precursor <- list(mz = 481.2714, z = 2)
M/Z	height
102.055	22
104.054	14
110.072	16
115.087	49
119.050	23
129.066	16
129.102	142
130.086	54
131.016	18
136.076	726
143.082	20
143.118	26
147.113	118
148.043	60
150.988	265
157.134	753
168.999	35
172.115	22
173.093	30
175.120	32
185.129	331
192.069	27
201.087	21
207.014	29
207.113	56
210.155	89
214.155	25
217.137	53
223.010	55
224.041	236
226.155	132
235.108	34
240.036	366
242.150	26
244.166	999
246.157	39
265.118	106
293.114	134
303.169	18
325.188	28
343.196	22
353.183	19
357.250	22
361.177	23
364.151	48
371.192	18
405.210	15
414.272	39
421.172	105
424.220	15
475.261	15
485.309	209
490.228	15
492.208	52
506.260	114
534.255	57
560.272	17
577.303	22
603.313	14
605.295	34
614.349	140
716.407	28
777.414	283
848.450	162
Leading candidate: LAYEAGIPK
Assignment confidence: 99%
Calculated monoisotopic mass: 960.5280 Da | Error: +0.2 ppm | Matched intensity: 71% | Protein match: Succinate-semialdehyde dehydrogenase [NADP(+)] (gabD, P94428) | Location: 172-180 | Precursor neutral mass: 960.528 Da | Residues whose order the peaks leave open: none
Assignments: 244.166 y2 | 157.134 a2 | 136.076 imm. Y | 185.129 b2 | 777.414 y7 | 485.309 y5 | 848.450 y8 | 129.102 y1-H2O | 614.349 y6 | 293.114 YE internal | 226.155 y2-H2O | 147.113 y1 | 265.118 YE-CO internal | 421.172 YEAG internal | 207.113 AY-CO internal | 130.086 y1-NH3 | 364.151 AYE internal | 414.272 y4 | 235.108 AY internal | 605.295 b6 | 173.093 EA-CO internal | 242.150 AGI internal | 102.055 imm. E | 357.250 y3 | 201.087 EA internal | 371.192 EAGI internal | 129.066 AG internal

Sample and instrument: In terms of species, the sample is from Bacillus subtilis subsp. subtilis str. 168. The sample: strain: 168. Proteolysis was carried out with trypsin. Measured on Q Exactive.